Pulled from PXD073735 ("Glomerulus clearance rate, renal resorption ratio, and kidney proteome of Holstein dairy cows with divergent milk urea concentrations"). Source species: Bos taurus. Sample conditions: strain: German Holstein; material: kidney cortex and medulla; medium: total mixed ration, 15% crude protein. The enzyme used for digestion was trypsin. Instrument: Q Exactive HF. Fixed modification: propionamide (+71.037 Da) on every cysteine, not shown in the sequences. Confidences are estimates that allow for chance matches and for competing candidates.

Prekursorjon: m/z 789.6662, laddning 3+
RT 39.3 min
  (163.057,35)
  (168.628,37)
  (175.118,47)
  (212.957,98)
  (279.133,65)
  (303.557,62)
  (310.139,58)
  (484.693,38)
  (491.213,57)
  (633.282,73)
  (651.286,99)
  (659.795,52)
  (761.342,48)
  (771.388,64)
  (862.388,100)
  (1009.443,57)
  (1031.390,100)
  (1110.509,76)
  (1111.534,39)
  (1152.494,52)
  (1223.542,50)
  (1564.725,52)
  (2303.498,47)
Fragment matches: 175.12: y1, 633.28: y5, 761.34: y6, 862.39: y7, 1110.51: y9, 1031.39: b9, 659.80: y11-18^2+
Peptide: HLANM(+15.99)M(+15.99)GEDPETFTQEDVDR (0.90)
Modified residues: oxidation on M5 and oxidation on M6
Error: -1.0 ppm
Intensity explained: 35%
Bond coverage: 6 of 19
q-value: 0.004
Source protein: Small ribosomal subunit protein uS9m (MRPS9, Q58DQ5)
Location: 87-106
Species: Bos taurus